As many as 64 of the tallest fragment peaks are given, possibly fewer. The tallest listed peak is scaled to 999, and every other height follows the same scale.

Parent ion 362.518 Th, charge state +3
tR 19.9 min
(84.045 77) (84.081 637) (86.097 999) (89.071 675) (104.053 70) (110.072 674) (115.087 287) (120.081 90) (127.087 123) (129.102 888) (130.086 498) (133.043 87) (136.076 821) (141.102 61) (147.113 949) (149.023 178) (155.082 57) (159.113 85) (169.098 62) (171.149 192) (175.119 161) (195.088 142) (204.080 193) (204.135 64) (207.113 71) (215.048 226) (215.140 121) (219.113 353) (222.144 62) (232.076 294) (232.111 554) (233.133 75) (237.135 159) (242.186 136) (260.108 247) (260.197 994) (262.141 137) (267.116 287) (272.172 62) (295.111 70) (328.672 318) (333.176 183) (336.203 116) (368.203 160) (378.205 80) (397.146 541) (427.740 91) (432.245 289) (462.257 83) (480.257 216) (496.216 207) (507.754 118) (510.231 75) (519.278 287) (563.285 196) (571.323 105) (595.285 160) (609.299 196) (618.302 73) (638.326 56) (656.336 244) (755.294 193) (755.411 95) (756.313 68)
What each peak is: 147.113 y1 | 260.197 y2 | 462.257 y4 | 519.278 y5 | 656.336 y6 | 328.672 y6++ | 755.411 y7 | 378.205 y7++ | 427.740 y8++ | 507.754 y9++ | 232.076 b2 | 129.102 y1-H2O | 130.086 y1-NH3 | 242.186 y2-H2O | 638.326 y6-H2O | 204.080 a2 | 336.203 int VVH | 397.146 int HGSD | 84.081 K-NH3 immonium | 86.097 L/I immonium | 110.072 H immonium | 133.043 C(cam) immonium
Proposed sequence: AC[Carbamidomethyl]VVHGSDLK
Match probability: 0.99
Chemical formula: C45H76N14O15S | Monoisotopic mass: 1084.5335 Da | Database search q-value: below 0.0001 | Neutral mass: 1084.532 Da | Order taken from the database: S7-D8

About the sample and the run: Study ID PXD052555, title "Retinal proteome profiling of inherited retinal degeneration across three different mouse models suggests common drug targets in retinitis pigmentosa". Biological source: Mus musculus. Recorded for this sample: material: retina; genotype: wild type; health: healthy; time: postnatal day 38; setting: dark rearing to postnatal day 28, then cyclic light rearing for 9 days; sex: male. For digestion, trypsin was used. These are HCD spectra acquired on Q Exactive.